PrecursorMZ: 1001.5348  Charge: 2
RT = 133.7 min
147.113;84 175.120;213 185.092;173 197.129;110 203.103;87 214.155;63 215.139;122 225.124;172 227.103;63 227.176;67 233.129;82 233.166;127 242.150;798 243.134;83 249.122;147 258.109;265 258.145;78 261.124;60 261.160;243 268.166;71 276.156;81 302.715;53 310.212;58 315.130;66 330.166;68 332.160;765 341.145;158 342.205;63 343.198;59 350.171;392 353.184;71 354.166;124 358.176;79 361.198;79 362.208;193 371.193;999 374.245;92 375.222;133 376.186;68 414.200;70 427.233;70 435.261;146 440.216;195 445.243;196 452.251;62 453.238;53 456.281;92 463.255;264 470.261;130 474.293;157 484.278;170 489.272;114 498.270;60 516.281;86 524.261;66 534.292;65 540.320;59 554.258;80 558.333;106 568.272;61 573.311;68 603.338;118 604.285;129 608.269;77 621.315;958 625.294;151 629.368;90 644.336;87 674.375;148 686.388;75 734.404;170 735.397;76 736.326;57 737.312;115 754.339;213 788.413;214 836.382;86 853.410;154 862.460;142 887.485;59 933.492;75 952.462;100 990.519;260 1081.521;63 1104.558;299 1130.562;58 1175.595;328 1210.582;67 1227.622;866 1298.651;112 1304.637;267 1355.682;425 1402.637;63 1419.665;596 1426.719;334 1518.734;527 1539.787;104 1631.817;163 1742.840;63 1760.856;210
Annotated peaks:
y(1)+	147.11
y(2)+	276.16
y(3)+	375.22
y(4)+	474.29
y(5)+	603.34
y(6)+	674.38
y(7)+	788.41
y(8)+	887.49
y(10)+	1130.56
y(11)+	1227.62
y(12)+	1298.65
y(13)+	1355.68
y(14)+	1426.72
b(2)+	203.10
b(3)+	350.17
b(4)+	463.26
y(2)-H2O+	258.15
y(4)-H2O+	456.28
b(2)-H2O+	185.09
b(3)-H2O+	332.16
b(4)-H2O+	445.24
b(5)-H2O+	558.33
b(6)-H2O+	629.37
b(7)-H2O+	686.39
a(4)+	435.26
LAG internal	242.15
NAE internal	315.13
PEN internal	341.15
TFL internal	362.21
FLL internal	374.25
VNAE internal	414.20
PENV internal	440.22
PENVN internal	554.26
PENVNA internal	625.29
Putative peptide: TTFLLAGAPENVNAEVVEK, 99%
Mods: none
Formula: C89H144N22O30
Calculated mass: 2001.0419 Da
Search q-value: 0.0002
Order taken from the database: E10-N11

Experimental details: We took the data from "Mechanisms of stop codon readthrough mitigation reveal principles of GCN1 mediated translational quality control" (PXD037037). Organisms in this study: Caenorhabditis elegans and Homo sapiens. Cleavage enzyme: trypsin. MS instrument: Q Exactive HF | fragmentation: HCD.